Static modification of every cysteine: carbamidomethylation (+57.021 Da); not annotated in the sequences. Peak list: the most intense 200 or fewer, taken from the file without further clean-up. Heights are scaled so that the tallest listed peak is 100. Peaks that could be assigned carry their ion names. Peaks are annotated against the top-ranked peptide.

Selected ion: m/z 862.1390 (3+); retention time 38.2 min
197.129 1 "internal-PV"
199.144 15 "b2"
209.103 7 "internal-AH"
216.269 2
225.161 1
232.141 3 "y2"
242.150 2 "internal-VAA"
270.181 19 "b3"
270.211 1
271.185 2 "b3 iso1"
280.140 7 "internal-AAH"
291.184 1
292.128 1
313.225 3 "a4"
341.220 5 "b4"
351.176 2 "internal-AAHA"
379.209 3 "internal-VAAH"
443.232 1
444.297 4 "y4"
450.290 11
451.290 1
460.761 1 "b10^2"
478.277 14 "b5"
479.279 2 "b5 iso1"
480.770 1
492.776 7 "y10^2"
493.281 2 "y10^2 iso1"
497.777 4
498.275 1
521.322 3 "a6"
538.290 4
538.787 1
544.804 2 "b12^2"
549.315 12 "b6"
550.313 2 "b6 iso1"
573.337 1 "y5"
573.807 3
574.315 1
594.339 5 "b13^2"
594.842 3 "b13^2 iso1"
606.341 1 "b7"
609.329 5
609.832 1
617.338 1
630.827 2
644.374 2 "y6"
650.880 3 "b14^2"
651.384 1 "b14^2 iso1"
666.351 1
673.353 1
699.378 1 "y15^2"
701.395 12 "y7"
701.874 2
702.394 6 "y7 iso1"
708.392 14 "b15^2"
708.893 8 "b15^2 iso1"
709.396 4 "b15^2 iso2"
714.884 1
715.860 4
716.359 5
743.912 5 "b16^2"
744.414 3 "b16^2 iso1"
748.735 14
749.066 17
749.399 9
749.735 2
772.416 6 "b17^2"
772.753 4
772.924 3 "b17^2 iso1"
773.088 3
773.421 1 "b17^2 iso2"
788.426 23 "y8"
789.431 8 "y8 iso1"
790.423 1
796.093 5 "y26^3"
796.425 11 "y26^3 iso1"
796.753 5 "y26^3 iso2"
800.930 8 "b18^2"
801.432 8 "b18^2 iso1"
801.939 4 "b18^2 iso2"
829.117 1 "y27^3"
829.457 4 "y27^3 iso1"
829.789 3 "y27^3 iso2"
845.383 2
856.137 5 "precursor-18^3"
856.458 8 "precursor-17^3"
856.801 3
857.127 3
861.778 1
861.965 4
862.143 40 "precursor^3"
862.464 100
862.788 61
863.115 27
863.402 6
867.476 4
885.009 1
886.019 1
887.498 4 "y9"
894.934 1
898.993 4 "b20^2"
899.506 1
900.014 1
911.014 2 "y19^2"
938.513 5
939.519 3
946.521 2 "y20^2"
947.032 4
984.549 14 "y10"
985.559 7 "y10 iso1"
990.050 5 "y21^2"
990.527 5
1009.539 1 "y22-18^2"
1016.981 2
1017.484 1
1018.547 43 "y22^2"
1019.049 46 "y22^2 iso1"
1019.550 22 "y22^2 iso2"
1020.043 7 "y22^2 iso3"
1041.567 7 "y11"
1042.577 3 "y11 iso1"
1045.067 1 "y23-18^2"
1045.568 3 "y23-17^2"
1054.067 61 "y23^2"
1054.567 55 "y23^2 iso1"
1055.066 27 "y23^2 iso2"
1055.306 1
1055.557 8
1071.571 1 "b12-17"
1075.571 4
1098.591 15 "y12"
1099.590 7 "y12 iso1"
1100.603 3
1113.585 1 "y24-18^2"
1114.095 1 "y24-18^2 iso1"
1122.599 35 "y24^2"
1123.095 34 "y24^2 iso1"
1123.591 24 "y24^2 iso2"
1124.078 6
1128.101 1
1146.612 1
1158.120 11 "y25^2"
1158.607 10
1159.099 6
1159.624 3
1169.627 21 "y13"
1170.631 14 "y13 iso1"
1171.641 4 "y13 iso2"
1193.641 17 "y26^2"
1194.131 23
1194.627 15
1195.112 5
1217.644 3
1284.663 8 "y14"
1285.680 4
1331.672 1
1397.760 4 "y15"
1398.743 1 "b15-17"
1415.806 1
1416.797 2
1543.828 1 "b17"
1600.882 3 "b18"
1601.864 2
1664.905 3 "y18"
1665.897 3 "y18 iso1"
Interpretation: VVAAHAGSARPAVLDAGGPVSGAELVGR
Match probability: 99%
PTMs: none
Formula: C111H186N36O35
Precursor error: +2.7 ppm
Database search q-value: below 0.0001
Protein: Acyl-CoA synthetase, long-chain fatty acid:CoA ligase (FRAAL3553, Q0RJW4)
Residues: 10-37
Protein's organism: Frankia alni

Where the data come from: Sample: Frankia alni ACN14a. Conditions of this sample: strain: ACN14a. Proteins were subjected to digestion with trypsin. Data acquired on Q Exactive.